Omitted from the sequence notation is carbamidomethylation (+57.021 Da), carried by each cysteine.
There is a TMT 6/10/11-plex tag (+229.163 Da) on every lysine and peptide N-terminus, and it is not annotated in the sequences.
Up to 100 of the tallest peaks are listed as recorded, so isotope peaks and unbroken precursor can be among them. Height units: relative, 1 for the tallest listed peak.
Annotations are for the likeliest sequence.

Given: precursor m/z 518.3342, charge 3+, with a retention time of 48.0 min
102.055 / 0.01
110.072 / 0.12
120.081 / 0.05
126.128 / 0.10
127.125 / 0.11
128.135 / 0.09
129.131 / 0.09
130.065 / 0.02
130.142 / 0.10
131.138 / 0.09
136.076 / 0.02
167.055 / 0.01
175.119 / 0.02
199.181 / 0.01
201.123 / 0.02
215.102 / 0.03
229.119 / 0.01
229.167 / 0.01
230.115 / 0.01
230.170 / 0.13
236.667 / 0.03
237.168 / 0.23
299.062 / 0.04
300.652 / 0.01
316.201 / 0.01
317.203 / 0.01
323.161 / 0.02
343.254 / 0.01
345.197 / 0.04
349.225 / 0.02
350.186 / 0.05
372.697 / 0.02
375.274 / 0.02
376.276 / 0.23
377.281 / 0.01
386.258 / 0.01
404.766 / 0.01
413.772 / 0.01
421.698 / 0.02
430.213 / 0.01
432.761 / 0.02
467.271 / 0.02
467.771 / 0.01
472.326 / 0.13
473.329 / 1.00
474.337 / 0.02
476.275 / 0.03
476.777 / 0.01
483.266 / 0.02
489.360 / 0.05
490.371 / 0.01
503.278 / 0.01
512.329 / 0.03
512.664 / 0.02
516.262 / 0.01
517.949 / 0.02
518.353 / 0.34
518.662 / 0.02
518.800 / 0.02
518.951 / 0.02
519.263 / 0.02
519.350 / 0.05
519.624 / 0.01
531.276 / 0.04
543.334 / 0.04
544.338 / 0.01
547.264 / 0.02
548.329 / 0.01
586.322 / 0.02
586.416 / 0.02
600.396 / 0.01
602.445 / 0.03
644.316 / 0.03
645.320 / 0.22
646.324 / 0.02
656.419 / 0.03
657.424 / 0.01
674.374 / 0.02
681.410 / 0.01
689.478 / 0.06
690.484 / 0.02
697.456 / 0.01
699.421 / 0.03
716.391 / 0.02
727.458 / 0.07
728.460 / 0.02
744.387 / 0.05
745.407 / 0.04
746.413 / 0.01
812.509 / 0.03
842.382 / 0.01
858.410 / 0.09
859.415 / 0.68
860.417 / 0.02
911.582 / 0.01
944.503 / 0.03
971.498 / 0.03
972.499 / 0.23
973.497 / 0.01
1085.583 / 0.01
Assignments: immonium E (102.055), immonium H (110.072), reporter ion (126.128), reporter ion (127.125), reporter ion (128.135), reporter ion (129.131), reporter ion (130.142), reporter ion (131.138), tag ion (230.170), b1 (343.254), y1 (376.276), y1 iso1 (377.281), y5-H2O++ (404.766), y5++ (413.772), b6++ (432.761), b7-H2O++ (467.271), b7-H2O++ iso1 (467.771), b7++ (476.275), b7++ iso1 (476.777), y2 (489.360), prec-H2O+++ (512.329), prec-H2O+++ iso1 (512.664), b3 (543.334), b3 iso1 (544.338), y3 (602.445), b4 (656.419), b4 iso1 (657.424), y4 (689.478), y4 iso1 (690.484), b5 (727.458), b5 iso1 (728.460)
Assignment: LAEIAHSLLK, confident
Modified residues: only the fixed ones | Elemental formula: C66[13C]8H127N15[15N]2O18 | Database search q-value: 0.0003 | Observed mass: 1551.981 Da

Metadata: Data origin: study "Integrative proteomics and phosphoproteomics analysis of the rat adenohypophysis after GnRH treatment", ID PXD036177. The sample was sourced from Rattus norvegicus. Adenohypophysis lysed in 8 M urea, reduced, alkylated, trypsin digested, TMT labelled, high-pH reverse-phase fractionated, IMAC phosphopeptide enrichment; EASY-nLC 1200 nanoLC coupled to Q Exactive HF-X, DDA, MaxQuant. Conditions of this sample: material: adenohypophysis; multiplexed conditions: negative control and GnRH (gonadorelin) treated. Digestion of the proteins employed trypsin. Which fragmentation method? HCD.